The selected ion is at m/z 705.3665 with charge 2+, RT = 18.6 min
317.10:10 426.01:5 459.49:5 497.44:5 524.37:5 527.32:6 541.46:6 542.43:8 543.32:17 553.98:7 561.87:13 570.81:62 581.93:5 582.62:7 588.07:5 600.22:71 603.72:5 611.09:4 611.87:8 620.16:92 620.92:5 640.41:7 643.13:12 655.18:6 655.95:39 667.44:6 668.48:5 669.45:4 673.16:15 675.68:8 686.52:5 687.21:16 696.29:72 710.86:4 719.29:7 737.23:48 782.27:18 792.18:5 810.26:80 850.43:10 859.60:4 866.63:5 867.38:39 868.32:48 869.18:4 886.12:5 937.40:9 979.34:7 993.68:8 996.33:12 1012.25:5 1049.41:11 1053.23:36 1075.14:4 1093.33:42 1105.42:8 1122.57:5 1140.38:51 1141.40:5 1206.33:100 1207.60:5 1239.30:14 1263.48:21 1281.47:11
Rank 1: VAVSGQMHGPEIGK
Estimated confidence: 99%
Precursor mass error: +3.7 ppm | Share of listed intensity explained: 79% | Backbone bonds with an ion: 12 of 13 | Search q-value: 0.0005 | Protein match: Glutamate--tRNA ligase (gltX, A0A2T5IJI4) | Residues: 455-468 | Organism: Trichococcus patagoniensis | Neutral mass: 1408.718 Da | Residues the ladder does not order: P10-E11
Fragment annotation: 317.10 is y3, 543.32 is y5, 561.87 is y11-H2O^2, 570.81 is y11^2, 600.22 is y6, 620.16 is y12^2, 655.18 is b7-H2O, 655.95 is y13^2, 673.16 is b7, 696.29 is precursor-H2O^2, 719.29 is y7-H2O, 737.23 is y7, 782.27 is a8, 792.18 is b8-H2O, 810.26 is b8, 867.38 is b9, 868.32 is y8, 869.18 is y8 iso1, 979.34 is y9-NH3, 996.33 is y9, 1053.23 is y10, 1093.33 is b11, 1140.38 is y11, 1141.40 is y11 iso1, 1206.33 is b12, 1239.30 is y12, 1263.48 is b13

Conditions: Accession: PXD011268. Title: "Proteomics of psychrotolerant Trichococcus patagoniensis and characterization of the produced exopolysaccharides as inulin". The material is from Trichococcus patagoniensis. Sample details: strain: DSM 18806T; material: cells; treatment: growth at 30 °C; extract: French press lysate, in-gel tryptic digest; fraction: gel slice b. The enzyme used for digestion was trypsin. Spectra were acquired by CID fragmentation; the instrument was LTQ Orbitrap. Low-resolution MS/MS; allow 0.5 m/z on fragment masses.